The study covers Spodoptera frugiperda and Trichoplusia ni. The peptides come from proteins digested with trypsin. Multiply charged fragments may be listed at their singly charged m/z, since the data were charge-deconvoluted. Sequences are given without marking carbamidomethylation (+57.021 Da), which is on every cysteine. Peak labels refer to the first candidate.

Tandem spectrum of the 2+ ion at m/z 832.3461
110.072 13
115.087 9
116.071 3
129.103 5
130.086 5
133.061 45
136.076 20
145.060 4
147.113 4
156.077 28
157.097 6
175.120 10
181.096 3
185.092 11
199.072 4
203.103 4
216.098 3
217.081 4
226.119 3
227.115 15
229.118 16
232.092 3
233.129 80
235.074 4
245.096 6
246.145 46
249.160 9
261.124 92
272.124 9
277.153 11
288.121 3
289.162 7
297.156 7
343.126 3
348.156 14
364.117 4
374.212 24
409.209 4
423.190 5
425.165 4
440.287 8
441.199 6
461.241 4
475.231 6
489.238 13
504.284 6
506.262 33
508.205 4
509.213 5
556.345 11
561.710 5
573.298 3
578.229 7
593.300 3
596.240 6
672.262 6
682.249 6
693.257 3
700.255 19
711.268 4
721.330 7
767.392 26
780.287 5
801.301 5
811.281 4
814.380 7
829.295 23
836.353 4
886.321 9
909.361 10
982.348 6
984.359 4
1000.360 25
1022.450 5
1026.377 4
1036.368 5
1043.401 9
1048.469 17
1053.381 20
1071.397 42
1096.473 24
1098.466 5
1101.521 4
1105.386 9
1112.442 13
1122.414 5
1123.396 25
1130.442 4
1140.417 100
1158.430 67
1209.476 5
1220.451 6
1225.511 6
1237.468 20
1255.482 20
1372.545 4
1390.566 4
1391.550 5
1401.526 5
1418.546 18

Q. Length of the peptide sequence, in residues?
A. A total of 16 residues.

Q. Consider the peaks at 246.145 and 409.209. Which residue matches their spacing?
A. The two peaks differ by 163.064; this matches tyrosine (Y), residue mass 163.063.

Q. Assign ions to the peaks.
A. 110.072 (imm H) | 133.061 (y1) | 136.076 (imm Y) | 145.060 (b2) | 157.097 (internal-SP-CO) | 185.092 (internal-SP) | 199.072 (internal-SE-H2O) | 217.081 (internal-SE) | 229.118 (y2-NH3) | 232.092 (b3) | 233.129 (internal-PY-CO) | 246.145 (y2) | 249.160 (internal-YL-CO) | 261.124 (internal-PY) | 277.153 (internal-YL) | 343.126 (b4-H2O) | 348.156 (internal-SPY) | 409.209 (y3) | 461.241 (internal-SPYL) | 489.238 (y4-NH3) | 506.262 (y4) | 672.262 (a7) | 682.249 (b7-H2O) | 700.255 (b7) | 801.301 (a8) | 811.281 (b8-H2O) | 829.295 (b8) | 886.321 (b9) | 982.348 (b10-H2O) | 1000.360 (b10) | 1043.401 (a11) | 1053.381 (b11-H2O) | 1071.397 (b11) | 1130.442 (a12) | 1140.417 (b12-H2O) | 1158.430 (b12) | 1237.468 (b13-H2O) | 1255.482 (b13) | 1401.526 (b14-NH3) | 1418.546 (b14)

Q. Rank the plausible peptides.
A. SGSESDHEGNASPYLN (very strong)

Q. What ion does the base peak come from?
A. m/z 1140.417: b12-H2O, the first 12 residues (SGSESDHEGNAS), charge 1+ after loss of water.

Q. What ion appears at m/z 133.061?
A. Ion y1 is the peak at m/z 133.061: the last residue (N), charge 1+.

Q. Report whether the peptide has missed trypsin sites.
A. No missed sites.